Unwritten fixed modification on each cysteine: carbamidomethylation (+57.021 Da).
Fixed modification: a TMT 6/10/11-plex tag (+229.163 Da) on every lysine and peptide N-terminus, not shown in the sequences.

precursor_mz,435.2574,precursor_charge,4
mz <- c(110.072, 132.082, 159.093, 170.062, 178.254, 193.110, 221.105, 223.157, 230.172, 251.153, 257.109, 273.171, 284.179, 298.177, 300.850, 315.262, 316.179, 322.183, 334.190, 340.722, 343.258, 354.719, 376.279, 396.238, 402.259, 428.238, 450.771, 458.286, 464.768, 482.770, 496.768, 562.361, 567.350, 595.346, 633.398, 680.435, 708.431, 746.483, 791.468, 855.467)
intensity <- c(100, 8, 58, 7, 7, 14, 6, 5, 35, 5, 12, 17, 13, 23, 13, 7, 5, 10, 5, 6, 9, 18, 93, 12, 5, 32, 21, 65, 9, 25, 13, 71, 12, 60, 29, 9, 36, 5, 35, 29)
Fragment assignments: [(376.279, "y1"), (562.361, "y2"), (633.398, "y3"), (746.483, "y4"), (343.258, "b1"), (458.286, "b2"), (595.346, "b3"), (298.177, "b3 2+"), (708.431, "b4"), (354.719, "b4 2+"), (855.467, "b5"), (428.238, "b5 2+"), (496.768, "b6 2+"), (273.171, "y2-NH3 2+"), (791.468, "b5-CH4SO"), (315.262, "a1"), (567.350, "a3"), (680.435, "a4"), (223.157, "internal HL-CO"), (251.153, "internal HL"), (110.072, "imm(H)"), (159.093, "imm(W)"), (230.172, "whole tag")]
Suggested sequence: IDHLM(+15.99)HLAWK
Certainty: 0.99
Chemical formula: C75[13C]8H130N18[15N]2O18S; Calculated mass: 1736.9802 Da; Share of listed intensity explained: 81%; Cleavages seen: 9 of 9; Protein match: NADH-quinone oxidoreductase subunit H (nuoH, Q24UB9); Species: Desulfitobacterium hafniense; Measured neutral mass: 1737.000 Da; Order taken from the database: none

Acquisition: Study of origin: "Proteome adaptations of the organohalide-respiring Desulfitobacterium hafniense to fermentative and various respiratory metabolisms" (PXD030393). The sample comes from Desulfitobacterium hafniense DCB-2. Conditions of this sample: strain: DCB-2; material: cells; extract: OFF-Gel peptide fraction; fraction: 09. The digesting enzyme was trypsin. MS/MS on Orbitrap Fusion Lumos, fragmentation by HCD.